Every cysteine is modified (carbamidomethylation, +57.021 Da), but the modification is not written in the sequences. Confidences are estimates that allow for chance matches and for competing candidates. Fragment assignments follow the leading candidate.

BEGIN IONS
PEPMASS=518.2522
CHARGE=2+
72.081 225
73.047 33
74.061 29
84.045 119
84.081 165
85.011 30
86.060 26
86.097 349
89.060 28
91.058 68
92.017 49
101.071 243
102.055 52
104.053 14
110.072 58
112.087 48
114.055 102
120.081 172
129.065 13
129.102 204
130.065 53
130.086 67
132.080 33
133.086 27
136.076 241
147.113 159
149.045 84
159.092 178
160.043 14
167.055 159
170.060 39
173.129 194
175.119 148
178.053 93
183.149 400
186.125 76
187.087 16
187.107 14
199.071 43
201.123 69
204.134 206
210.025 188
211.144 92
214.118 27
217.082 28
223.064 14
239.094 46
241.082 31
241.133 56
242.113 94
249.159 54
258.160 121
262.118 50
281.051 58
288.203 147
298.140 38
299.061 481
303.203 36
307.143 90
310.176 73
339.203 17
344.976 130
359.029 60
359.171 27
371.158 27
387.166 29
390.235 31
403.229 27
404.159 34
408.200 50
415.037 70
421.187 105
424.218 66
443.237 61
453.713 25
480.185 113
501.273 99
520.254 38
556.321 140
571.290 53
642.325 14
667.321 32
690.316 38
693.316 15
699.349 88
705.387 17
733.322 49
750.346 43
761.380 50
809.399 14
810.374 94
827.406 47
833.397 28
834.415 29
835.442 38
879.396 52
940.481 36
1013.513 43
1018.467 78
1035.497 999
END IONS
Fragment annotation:
mz,ion
175.119,y1 +R
443.237,y4 +PNG
556.321,y5 +L
750.346,y7 +GD(+21.98)
480.185,b4
690.316,b6 +LP
733.322,y7-NH3
258.160,a2
1035.497,precursor
72.081,immonium V
86.097,immonium L/I
112.087,immonium R-NH3
159.092,immonium W
Candidate: WVGDLPNGR, carrying a sodium ion in place of a proton (+21.982 Da) at an undetermined site (75%)

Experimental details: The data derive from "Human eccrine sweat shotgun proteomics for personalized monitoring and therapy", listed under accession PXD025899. Species sampled: Homo sapiens. Recorded for this sample: material: eccrine sweat; clinical group: healthy. The digestion used trypsin. Instrument for these spectra: Q Exactive Plus. Processing: isotope clusters collapsed and converted to charge 1; other peaks left as measured.